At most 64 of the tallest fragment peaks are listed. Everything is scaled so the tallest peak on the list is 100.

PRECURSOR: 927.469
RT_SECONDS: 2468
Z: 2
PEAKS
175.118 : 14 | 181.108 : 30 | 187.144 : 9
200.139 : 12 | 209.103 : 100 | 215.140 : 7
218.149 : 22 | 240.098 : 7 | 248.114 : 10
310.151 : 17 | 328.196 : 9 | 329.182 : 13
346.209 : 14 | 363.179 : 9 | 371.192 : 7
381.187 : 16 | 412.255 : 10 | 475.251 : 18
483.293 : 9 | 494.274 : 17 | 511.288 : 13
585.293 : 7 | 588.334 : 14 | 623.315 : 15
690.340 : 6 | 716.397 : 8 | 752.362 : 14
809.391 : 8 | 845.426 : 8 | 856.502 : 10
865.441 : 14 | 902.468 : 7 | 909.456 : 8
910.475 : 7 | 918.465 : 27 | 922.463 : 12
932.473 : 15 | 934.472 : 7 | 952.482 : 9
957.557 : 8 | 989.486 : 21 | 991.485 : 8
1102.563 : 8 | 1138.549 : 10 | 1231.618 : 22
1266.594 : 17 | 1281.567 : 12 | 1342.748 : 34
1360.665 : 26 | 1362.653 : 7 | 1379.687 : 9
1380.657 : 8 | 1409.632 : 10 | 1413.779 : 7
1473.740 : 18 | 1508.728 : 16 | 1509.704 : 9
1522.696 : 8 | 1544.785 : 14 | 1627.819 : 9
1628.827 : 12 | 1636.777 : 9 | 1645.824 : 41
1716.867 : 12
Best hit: HATALEELSE(cam)QLEQAK (prob. 0.85); none of these (prob. 0.15)
Molecular formula: C78H128N22O30
Intensity explained: 72%
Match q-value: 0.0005
From protein: Myosin-10 (MYH10, P35580)
Position in protein: 1201-1216
Observed mass: 1852.923 Da
Ion assignments: 218.149 [y2]; 346.209 [y3]; 475.251 [y4]; 588.334 [y5]; 716.397 [y6]; 902.468 [y7]; 989.486 [y8]; 1102.563 [y9]; 1231.618 [y10]; 1360.665 [y11]; 1473.740 [y12]; 1544.785 [y13]; 1645.824 [y14]; 1716.867 [y15]; 209.103 [b2]; 310.151 [b3]; 381.187 [b4]; 494.274 [b5]; 623.315 [b6]; 752.362 [b7]; 865.441 [b8]; 952.482 [b9]; 1138.549 [b10]; 1266.594 [b11]; 1379.687 [b12]; 690.340 [b12 2+]; 1508.728 [b13]; 1636.777 [b14]; 200.139 [y2-H2O]; 328.196 [y3-H2O]; 329.182 [y3-NH3]; 1627.819 [y14-H2O]; 1628.827 [y14-NH3]; 363.179 [b4-H2O]; 934.472 [b9-H2O]; 1362.653 [b12-NH3]; 181.108 [a2]; 918.465 [prec-H2O 2+]; 371.192 [int. QLE]

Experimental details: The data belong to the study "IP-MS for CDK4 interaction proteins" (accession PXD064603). The sample comes from Homo sapiens. Sample conditions: strain: HEK-293T; material: cells; genotype: Flag empty vector; treatment: anti-Flag immunoprecipitation; time: 48 h after transfection; extract: Flag M2-agarose pull-down, SDS-PAGE. The protein sample was treated with trypsin for digestion. Instrument: Orbitrap Fusion Lumos, HCD.